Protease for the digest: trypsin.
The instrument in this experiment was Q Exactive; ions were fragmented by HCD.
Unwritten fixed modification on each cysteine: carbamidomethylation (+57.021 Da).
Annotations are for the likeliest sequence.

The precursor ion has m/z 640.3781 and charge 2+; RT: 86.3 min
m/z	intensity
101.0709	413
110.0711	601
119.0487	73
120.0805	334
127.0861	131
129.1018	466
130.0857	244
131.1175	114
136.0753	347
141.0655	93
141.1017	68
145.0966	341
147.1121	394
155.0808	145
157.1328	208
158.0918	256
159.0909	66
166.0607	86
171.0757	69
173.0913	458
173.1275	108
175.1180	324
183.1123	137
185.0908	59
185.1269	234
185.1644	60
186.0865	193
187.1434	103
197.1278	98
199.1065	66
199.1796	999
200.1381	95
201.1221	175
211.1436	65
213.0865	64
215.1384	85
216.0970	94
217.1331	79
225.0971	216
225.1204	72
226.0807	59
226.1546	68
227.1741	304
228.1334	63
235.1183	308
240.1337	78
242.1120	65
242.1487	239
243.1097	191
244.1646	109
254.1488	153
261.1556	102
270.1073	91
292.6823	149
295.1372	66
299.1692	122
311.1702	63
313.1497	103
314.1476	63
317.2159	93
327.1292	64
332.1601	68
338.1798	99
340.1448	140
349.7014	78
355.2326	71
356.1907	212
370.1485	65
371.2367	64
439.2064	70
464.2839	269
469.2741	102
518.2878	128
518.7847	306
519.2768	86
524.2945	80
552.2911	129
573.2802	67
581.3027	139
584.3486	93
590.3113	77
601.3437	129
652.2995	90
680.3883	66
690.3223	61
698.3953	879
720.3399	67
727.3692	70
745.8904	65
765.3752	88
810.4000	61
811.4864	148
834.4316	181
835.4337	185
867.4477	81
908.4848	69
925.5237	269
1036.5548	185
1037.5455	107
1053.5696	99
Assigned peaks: 101.0709 is immonium Q, 110.0711 is immonium H, 120.0805 is immonium F, 129.1018 is y1-H2O, 130.0857 is y1-NH3, 147.1121 is y1, 199.1796 is a2, 227.1741 is b2, 317.2159 is y3, 349.7014 is y6++, 355.2326 is b3, 356.1907 is LQN internal, 439.2064 is PHFG internal, 464.2839 is y4, 469.2741 is b4, 518.7847 is y9-NH3++, 552.2911 is PHFGI internal, 601.3437 is y5, 698.3953 is y6, 811.4864 is y7, 925.5237 is y8, 1036.5548 is y9-NH3, 1053.5696 is y9
Likeliest peptide: ILQNLPHFGIK (confident, 99%)
Modifications: none | Elemental formula: C61H98N16O14 | Monoisotopic mass: 1278.7448 Da | Precursor error: -2.5 ppm | Cleavages seen: 8 of 10 | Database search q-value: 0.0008 | Measured neutral mass: 1278.742 Da | Order not fixed by the main ion series: G9-I10